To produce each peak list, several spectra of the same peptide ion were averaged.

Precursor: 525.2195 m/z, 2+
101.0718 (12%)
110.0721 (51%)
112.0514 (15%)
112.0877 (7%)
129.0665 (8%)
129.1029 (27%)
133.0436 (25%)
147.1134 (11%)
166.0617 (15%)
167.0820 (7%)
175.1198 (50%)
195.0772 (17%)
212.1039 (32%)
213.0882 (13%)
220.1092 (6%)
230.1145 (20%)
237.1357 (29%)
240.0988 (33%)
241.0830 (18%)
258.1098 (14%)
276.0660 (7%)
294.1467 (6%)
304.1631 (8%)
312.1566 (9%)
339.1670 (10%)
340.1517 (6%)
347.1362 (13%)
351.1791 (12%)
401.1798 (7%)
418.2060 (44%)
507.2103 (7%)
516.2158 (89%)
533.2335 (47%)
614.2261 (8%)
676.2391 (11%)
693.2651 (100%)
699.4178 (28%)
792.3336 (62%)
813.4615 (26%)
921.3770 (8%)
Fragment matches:
ion	m/z
y1	175.1198
y2	304.1631
y3	418.2060
y4	533.2335
y5	693.2651
y5^2	347.1362
y6	792.3336
y7	921.3770
b2	258.1098
y3-NH3	401.1798
y5-NH3	676.2391
b2-H2O	240.0988
b2-NH3	241.0830
b3-H2O	339.1670
b3-NH3	340.1517
b5-H2O	614.2261
a1	101.0718
a2	230.1145
parent-H2O^2	516.2158
int. C[Carbamidomethyl]D	276.0660
immonium R-NH3	112.0877
immonium C(cam)	133.0436
Suggested sequence: QEVC[Carbamidomethyl]DNER [firm, 99%]
Cleavages seen: 7 of 7
Protein match: Putative glutamate--cysteine ligase 2 (ybdK, P77213)
Residues: 108-115
Taxon: Escherichia coli
Order taken from the database: none

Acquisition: Sample organism: Escherichia coli. Fragmentation technique: HCD.